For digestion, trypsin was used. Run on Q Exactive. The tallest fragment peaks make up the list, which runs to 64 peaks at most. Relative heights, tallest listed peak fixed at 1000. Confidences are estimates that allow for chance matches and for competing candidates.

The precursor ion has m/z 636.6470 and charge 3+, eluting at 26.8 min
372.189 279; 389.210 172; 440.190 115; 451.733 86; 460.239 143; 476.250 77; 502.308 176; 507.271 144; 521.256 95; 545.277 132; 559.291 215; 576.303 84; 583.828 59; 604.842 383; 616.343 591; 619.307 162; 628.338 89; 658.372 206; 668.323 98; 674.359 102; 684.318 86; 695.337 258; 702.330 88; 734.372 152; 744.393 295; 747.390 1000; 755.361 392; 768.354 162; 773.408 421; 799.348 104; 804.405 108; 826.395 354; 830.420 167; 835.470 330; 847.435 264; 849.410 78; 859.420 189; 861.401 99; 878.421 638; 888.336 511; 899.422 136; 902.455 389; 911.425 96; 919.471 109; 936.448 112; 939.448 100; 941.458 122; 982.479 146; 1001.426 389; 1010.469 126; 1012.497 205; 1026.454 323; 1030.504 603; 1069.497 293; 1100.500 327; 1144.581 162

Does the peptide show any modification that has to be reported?
Nope.

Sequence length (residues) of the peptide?
It has 16 residues.

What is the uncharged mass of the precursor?
1906.919 Da, found by subtracting 1.00728 from the m/z and multiplying the difference by 3.

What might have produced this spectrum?
LSTKEVDEQMMNIQNK (99%)

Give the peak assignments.
372.189 -> y(3)-NH3, 389.210 -> y(3), 451.733 -> b(8)^2+, 502.308 -> y(4), 616.343 -> y(5), 658.372 -> b(6), 747.390 -> y(6), 773.408 -> b(7), 861.401 -> y(7)-NH3, 878.421 -> y(7), 902.455 -> b(8), 1012.497 -> b(9)-H2O, 1030.504 -> b(9)

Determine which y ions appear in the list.
y3, y4, y5, y6 and y7.

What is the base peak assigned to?
The identity of the m/z 747.390 peak is y(6): the last 6 residues (MNIQNK), charge 1+.

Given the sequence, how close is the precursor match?
The calculated m/z is 636.6449, so the error is +3.3 ppm.

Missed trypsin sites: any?
n = 1; after K4.